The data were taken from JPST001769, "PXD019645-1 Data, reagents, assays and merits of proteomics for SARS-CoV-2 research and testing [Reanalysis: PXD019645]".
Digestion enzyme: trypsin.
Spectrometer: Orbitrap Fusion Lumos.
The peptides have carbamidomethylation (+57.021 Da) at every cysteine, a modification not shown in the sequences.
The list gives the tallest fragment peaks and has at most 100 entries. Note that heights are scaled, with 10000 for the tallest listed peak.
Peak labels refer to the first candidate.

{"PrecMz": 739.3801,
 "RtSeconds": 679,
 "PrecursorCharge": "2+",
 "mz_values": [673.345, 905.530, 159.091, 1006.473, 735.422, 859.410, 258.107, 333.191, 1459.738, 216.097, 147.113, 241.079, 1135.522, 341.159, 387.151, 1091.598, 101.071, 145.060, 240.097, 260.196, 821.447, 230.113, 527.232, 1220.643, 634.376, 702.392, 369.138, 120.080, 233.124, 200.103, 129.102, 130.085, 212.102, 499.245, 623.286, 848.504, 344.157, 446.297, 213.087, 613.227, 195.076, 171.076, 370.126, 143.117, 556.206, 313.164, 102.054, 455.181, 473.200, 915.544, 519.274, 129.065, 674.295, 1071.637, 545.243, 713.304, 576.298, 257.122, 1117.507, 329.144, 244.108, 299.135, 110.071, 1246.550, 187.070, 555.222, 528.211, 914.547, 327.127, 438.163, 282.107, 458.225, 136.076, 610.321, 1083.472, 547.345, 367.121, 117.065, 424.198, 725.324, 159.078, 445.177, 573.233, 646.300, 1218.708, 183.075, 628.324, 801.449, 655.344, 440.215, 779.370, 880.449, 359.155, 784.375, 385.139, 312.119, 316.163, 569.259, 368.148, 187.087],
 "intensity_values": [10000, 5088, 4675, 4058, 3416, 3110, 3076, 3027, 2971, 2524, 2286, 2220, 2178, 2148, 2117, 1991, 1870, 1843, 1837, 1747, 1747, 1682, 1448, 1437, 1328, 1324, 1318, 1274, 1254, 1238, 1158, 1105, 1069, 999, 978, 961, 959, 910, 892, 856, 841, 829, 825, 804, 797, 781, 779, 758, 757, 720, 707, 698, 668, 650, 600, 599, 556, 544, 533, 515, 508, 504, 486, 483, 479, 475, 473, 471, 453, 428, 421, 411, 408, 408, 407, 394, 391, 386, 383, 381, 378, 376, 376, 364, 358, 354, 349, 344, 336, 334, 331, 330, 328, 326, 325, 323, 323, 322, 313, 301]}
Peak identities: 101.071 = a1, 102.054 = imm E, 129.102 = y1-H2O, 130.085 = y1-NH3, 147.113 = y1, 159.091 = imm W, 230.113 = a2, 240.097 = b2-H2O, 241.079 = b2-NH3, 258.107 = b2, 260.196 = y2, 359.155 = a3, 369.138 = b3-H2O, 370.126 = b3-NH3, 387.151 = b3, 446.297 = y4, 547.345 = y5, 555.222 = b4-H2O, 556.206 = b4-NH3, 573.233 = b4, 613.227 = b5-NH3, 634.376 = y6, 725.324 = b6-H2O, 735.422 = y7, 848.504 = y8, 905.530 = y9, 1091.598 = y10, 1220.643 = y11
Proposed peptide: QEEWGLTSTSVLK
Probability: 99%
Other candidates: nothing close
Modified residues: none; Mass error: -0.3 ppm; Share of listed intensity explained: 39%; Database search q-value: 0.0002
Another precursor seems to contribute: SGAQEFGEPGWWK, charge 2, m/z 739.84; its peaks: 145.060 = b2, 216.097 = b3, 333.191 = y2, 344.157 = b4, 473.200 = b5, 519.274 = y3, 673.345 = y5, 859.410 = y7, 1006.473 = y8, 1135.522 = y9